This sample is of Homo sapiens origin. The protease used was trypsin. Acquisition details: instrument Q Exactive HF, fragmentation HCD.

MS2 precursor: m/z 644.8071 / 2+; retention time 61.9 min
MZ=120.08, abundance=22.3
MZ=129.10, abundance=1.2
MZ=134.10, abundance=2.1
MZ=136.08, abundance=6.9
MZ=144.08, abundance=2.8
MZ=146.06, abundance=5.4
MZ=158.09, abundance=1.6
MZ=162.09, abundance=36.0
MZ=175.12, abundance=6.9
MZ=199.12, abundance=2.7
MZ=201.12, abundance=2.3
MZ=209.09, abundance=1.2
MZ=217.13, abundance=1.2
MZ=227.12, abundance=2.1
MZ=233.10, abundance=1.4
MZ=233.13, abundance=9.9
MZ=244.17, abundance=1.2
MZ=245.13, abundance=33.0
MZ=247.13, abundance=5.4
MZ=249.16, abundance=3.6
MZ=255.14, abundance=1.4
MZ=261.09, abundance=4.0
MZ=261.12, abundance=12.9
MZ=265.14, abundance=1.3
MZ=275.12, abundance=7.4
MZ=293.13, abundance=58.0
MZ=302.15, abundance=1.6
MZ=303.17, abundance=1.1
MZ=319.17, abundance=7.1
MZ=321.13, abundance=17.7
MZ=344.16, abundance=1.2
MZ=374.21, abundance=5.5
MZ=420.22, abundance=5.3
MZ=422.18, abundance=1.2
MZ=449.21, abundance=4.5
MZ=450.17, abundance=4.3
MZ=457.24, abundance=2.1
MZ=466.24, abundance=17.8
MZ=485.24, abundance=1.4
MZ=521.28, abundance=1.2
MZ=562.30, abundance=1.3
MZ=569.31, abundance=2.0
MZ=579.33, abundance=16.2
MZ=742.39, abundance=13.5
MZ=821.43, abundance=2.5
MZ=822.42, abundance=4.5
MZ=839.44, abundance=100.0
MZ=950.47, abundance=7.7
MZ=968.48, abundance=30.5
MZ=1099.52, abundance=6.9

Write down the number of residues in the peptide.
10 residues.

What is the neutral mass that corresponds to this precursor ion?
1287.600 Da. Working: subtract the proton mass 1.00728 from the m/z, then multiply by 2.

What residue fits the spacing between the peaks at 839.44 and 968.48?
gap=129.04; residue=glutamate (E); residue mass=129.04

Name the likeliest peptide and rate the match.
[Acetyl]-FMEPYIFGSR (confidence 90%)

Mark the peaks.
120.08	imm F
136.08	imm Y
158.09	y1-NH3
162.09	a1
175.12	y1
233.10	ME-CO internal
233.13	PY-CO internal
261.09	ME internal
261.12	PY internal
293.13	a2
302.15	y3-NH3
319.17	y3
321.13	b2
374.21	PYI internal
420.22	y7(2+)
422.18	a3
449.21	y4-NH3
450.17	b3
466.24	y4
521.28	PYIF internal
562.30	y5-NH3
579.33	y5
742.39	y6
821.43	y7-H2O
822.42	y7-NH3
839.44	y7
950.47	y8-H2O
968.48	y8
1099.52	y9

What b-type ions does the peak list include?
b2 and b3.